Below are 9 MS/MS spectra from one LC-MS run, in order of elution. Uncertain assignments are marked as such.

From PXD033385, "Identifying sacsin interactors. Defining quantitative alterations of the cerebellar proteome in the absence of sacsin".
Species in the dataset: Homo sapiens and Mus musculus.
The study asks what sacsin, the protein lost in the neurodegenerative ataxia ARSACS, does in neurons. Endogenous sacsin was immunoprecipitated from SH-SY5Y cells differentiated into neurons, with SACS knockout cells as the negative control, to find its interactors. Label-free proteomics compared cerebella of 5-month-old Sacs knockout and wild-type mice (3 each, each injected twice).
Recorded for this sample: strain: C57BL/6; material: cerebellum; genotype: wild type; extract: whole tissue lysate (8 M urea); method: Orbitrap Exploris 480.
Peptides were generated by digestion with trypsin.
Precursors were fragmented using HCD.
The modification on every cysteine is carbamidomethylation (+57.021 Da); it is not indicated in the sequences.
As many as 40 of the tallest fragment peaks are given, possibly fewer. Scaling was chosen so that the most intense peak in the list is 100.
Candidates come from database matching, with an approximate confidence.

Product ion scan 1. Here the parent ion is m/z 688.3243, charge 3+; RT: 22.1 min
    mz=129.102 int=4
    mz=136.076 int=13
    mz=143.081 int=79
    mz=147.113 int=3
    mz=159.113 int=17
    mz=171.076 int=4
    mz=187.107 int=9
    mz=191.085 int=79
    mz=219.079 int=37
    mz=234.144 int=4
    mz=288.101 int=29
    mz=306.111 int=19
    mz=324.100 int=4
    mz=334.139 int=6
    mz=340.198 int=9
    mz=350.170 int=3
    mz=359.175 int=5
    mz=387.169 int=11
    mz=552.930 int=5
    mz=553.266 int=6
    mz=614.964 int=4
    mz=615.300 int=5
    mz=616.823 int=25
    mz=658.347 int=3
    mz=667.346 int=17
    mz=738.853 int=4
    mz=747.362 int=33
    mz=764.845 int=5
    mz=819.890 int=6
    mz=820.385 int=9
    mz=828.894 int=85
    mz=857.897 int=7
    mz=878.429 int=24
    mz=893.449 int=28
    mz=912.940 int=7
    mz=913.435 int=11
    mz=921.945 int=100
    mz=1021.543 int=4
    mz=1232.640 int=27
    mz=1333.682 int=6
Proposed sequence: not identified
Part of the spectrum fits: SMSVYCTPNKPSRTSMSK, 3+, precursor 687.66. Ions: y1 147.113, b2 219.079, y2 234.144, b3 306.111, y5 553.266, y8 893.449, y9 1021.543, y11 1232.640, y12 1333.682

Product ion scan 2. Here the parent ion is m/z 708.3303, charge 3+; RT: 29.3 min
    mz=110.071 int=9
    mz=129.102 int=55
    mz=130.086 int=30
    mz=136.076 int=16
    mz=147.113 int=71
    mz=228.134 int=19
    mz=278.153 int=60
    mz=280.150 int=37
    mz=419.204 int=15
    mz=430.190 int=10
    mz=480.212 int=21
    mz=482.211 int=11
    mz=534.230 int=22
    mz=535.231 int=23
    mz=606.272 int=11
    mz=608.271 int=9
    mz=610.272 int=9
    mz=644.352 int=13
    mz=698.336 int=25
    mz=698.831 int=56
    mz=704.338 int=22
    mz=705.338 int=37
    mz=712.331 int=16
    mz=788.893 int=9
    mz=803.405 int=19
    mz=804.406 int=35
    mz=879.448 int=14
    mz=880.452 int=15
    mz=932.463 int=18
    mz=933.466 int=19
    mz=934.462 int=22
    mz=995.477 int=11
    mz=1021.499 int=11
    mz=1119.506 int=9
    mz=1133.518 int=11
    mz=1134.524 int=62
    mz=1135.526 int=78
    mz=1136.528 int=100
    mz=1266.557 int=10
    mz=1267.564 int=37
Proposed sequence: no confident match

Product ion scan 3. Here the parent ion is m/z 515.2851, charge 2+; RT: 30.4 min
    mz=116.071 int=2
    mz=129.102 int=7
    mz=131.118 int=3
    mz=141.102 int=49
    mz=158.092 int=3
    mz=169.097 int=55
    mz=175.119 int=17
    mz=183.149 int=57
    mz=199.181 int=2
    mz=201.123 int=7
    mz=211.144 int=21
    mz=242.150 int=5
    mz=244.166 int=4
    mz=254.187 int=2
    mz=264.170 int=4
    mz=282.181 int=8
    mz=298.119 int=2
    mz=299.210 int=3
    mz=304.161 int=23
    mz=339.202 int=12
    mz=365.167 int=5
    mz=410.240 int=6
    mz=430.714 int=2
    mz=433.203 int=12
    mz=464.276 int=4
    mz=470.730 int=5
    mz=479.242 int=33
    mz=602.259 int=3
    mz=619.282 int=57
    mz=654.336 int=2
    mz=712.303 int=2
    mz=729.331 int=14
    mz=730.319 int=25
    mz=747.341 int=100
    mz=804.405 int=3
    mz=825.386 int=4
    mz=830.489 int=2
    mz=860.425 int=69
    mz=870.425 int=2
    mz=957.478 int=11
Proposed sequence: unknown
Part of the spectrum fits: APIQWEER, 2+, precursor 514.76. Ions: b2 169.097, y1 175.119, b3 282.181, y2 304.161, b4 410.240, y3 433.203, y4 619.282, y5 747.341, y6 860.425, y7 957.478

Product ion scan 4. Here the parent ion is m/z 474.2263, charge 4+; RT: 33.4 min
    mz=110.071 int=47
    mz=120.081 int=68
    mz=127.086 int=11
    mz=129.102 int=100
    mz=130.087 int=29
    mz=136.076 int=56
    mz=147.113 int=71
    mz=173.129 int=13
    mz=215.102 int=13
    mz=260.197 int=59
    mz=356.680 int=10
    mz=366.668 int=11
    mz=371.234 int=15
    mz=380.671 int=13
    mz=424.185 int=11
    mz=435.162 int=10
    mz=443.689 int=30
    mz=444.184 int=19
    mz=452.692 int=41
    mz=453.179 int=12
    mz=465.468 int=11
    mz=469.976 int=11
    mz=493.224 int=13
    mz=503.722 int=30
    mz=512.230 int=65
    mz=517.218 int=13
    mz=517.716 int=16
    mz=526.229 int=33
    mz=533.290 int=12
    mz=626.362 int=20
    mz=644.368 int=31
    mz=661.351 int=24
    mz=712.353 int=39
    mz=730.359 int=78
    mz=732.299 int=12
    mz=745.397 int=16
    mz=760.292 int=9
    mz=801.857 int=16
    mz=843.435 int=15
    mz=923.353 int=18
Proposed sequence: none found

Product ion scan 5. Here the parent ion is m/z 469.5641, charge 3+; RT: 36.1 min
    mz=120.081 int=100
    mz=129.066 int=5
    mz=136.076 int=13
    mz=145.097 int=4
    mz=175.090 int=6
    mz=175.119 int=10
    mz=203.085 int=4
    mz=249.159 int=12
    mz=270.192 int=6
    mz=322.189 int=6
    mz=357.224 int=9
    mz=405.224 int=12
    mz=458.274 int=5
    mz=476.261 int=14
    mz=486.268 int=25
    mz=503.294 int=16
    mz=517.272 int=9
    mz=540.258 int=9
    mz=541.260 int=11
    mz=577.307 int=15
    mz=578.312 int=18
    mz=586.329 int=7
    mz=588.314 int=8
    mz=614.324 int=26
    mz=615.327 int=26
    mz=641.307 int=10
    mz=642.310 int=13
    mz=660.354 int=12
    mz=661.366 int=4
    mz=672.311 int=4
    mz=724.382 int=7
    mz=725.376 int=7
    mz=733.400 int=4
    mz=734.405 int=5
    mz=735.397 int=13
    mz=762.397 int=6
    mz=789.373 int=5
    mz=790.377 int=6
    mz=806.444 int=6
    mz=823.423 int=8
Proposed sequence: none found

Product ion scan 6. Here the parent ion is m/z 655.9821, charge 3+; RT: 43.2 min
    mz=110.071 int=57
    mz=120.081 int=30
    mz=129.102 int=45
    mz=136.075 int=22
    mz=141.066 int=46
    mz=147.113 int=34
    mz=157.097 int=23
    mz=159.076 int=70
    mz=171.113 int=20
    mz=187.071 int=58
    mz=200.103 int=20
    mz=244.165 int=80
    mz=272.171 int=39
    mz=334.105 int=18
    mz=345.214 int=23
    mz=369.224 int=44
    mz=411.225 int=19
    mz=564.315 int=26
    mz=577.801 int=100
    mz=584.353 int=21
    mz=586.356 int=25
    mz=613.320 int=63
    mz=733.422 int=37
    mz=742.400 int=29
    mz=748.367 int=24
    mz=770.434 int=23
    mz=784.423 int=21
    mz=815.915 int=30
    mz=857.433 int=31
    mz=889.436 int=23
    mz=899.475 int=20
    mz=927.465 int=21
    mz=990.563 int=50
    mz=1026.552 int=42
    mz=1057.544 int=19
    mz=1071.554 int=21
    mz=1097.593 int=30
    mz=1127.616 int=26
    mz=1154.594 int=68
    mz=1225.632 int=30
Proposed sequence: unidentified
Part of the spectrum fits: VGSSLRPSLEAQAVAPSAEWSKPPR, 4+, precursor 655.85. Ions: b2 157.097, y2 272.171, y3 369.224, y5 584.353, y6 770.434, y7 899.475, b10 1026.552, y9 1057.544, b11 1097.593, y10 1154.594, y11 1225.632

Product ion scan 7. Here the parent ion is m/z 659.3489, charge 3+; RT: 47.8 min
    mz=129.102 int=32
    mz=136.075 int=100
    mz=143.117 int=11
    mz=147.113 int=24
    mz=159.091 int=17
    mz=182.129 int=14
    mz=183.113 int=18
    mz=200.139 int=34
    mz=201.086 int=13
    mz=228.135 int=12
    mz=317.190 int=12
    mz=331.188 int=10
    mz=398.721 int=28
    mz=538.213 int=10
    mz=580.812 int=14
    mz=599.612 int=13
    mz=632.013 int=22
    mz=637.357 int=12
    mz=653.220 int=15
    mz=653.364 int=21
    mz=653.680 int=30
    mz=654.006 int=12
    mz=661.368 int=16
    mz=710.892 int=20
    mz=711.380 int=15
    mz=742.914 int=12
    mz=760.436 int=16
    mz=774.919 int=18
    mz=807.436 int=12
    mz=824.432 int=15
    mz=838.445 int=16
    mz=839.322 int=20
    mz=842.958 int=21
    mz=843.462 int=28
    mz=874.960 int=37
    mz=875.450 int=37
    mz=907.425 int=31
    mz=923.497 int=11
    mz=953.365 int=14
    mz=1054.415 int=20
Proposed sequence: QVAEQFLNM[+15.9949]RGGLGLAGAK (50%); alternatively QVAEQFLNMRGGLGLSGAK (40%)
The evidence is split between these peptides.
Labelled peaks, assuming the first:
129.102: y1-H2O
147.113: y1
200.139: a2
228.135: b2
580.812: y12++
637.357: y13++
653.680: parent-NH3+++
710.892: y14++
774.919: y15++
842.958: y17-CH4SO++
843.462: y17-CH4SO++ isotope
874.960: y17++
Likely also present: YPIEHGIITNWDDM[+15.9949]EK, 3+, precursor 659.64. Ions: y6 839.322, b8 923.497, y7 953.365, y8 1054.415

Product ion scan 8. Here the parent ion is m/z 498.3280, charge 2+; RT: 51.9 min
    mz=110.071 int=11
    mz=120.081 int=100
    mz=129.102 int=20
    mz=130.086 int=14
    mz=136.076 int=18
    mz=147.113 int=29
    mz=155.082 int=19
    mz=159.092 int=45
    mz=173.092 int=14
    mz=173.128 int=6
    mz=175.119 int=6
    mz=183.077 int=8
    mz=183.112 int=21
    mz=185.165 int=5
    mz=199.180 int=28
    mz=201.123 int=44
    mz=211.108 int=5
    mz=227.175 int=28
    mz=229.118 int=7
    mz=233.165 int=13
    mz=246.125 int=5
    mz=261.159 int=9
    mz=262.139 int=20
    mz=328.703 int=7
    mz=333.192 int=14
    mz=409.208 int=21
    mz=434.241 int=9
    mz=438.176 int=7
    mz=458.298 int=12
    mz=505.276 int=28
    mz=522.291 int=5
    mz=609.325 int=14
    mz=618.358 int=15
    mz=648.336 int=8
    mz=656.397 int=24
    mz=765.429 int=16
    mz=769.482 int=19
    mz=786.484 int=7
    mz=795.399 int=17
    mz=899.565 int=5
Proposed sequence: LLLPTPTIK (80%)
Labelled peaks:
129.102: y1-H2O
130.086: y1-NH3
147.113: y1
199.180: a2
227.175: b2
328.703: y6++
458.298: y4
656.397: y6
769.482: y7

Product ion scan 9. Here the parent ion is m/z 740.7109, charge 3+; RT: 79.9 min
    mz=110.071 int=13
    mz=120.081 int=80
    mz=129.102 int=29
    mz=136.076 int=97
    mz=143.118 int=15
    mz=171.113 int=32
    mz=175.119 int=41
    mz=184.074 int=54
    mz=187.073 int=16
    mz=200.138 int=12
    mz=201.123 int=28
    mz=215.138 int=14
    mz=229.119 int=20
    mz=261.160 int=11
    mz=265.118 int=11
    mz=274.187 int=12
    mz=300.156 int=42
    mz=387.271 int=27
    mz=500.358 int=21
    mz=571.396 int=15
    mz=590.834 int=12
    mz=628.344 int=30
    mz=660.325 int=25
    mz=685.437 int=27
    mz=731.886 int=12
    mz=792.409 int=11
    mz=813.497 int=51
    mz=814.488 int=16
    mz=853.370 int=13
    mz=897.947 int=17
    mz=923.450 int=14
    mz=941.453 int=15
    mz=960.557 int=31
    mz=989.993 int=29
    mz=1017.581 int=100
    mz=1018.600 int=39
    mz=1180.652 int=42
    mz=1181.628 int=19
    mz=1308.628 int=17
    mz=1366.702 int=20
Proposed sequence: none found
Part of the spectrum fits: LGEYGFQNAILVR, 2+, precursor 740.40. Ions: b2 171.113, y1 175.119, y2 274.187, b3 300.156, y3 387.271, y4 500.358, y5 571.396, y6 685.437, y7 813.497, y8 960.557, y9 1017.581, y10 1180.652, y12 1366.702